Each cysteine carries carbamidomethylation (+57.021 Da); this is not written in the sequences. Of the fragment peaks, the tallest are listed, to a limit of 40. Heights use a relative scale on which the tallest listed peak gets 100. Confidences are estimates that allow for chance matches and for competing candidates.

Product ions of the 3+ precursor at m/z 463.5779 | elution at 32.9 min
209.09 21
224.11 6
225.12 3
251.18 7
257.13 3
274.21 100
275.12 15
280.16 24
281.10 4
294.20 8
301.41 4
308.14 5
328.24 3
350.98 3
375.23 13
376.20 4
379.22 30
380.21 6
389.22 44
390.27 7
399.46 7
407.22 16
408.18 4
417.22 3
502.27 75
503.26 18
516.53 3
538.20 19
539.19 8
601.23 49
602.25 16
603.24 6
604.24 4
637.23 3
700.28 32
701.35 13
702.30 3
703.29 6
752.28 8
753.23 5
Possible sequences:
* IHSLEGDVYSIR, probability 90%
PTMs: none; Theoretical neutral mass: 1387.7096 Da; Bonds covered: 3 of 11; From protein: Protein YxiB (yxiB, P42294); Measured neutral mass: 1387.712 Da
Assignments:
b2	251.18
y3	375.23
y3+i	376.20
y4	538.20
y4+i	539.19
y6 or b7	752.28

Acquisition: Sample origin: Bacillus subtilis subsp. subtilis NCIB 3610 = ATCC 6051 = DSM 10. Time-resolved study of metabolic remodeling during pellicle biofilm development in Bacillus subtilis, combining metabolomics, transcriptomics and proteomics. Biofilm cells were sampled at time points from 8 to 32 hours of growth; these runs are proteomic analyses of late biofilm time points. Sample conditions: strain: NCIB 3610; material: pellicle biofilm cells; time: 28 h. The digest was prepared with trypsin. Dissociation method: HCD. Fragment tolerance: 0.5 m/z.